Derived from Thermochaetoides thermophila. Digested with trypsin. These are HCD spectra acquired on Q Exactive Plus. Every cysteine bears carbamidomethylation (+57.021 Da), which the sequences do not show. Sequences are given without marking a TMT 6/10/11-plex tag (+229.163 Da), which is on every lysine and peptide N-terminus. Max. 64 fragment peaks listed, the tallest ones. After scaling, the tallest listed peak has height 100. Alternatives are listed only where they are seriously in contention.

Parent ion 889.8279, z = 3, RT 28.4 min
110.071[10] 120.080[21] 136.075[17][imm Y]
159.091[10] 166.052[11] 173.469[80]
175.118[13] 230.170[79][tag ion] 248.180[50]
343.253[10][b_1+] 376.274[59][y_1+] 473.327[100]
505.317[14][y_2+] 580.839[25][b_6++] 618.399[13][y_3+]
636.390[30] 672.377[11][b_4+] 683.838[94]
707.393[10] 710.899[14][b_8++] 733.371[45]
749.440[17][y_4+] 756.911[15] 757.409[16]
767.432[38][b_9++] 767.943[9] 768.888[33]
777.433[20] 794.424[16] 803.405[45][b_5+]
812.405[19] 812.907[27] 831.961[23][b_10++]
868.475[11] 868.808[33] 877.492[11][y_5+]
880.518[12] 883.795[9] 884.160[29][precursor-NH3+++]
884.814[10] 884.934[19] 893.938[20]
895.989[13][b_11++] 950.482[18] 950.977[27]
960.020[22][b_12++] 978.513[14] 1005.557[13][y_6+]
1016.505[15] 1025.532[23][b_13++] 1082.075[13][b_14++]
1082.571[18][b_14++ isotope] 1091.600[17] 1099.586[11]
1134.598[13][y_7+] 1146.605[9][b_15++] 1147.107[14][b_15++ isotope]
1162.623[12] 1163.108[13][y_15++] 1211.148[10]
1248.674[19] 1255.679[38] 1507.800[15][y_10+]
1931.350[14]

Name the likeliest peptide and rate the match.
IEAEMKPYLEQQMIEK
Confidence: confident

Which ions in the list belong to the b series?
b1, b4, b5, b6, b8, b9, b10, b11, b12, b13, b14 and b15.

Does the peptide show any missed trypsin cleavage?
None present.

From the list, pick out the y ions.
y1, y2, y3, y4, y5, y6, y7, y10 and y15.